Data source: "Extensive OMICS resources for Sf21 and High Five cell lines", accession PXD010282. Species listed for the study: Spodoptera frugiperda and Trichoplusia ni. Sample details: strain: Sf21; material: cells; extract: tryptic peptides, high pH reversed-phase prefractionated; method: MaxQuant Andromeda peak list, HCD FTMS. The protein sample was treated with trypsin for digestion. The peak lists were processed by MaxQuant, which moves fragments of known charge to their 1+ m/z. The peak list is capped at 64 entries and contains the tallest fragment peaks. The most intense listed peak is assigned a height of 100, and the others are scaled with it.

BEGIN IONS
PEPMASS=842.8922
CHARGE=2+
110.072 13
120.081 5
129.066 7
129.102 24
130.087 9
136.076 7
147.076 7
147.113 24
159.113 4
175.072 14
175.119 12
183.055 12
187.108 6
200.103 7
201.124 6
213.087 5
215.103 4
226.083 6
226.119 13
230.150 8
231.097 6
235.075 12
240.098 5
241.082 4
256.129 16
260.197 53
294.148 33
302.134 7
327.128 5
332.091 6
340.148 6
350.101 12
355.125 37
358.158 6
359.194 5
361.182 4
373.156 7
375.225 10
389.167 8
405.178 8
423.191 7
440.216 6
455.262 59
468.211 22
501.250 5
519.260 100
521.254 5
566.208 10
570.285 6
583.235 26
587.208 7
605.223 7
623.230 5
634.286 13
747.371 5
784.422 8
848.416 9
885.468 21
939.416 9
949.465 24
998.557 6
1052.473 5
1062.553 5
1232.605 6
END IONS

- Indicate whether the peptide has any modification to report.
  Yes. Modification entry: oxidation on M6 and oxidation on M14.

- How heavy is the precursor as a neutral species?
  The value is 1683.770 Da, the product of (m/z − 1.00728) and 2.

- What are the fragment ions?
  129.102,y1-18
130.087,y1-17
147.076,a2
147.113,y1
175.072,b2
230.150,y2-64
256.129,b3-18
294.148,y2
302.134,SVD internal
332.091,DSM[+15.9949]-18 internal
350.101,DSM[+15.9949] internal
373.156,PQM[+15.9949] internal
389.167,b4
405.178,y3-17
455.262,y4-64
501.250,y4-18
519.260,y4
570.285,y5-64
605.223,b6-18
623.230,b6
634.286,y5
747.371,y6
784.422,y7-64
848.416,y7
885.468,y8-64
949.465,y8
998.557,y9-64
1062.553,y9

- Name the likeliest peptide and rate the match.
  SSVDSM[+15.9949]ITTLDPQM[+15.9949]K, probability 0.99

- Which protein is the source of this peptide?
  Protein PRRC1 (LOC118266379, A0A9R0EUZ5, Spodoptera frugiperda), residues 167 to 181 (other genes whose proteins hold it: 2).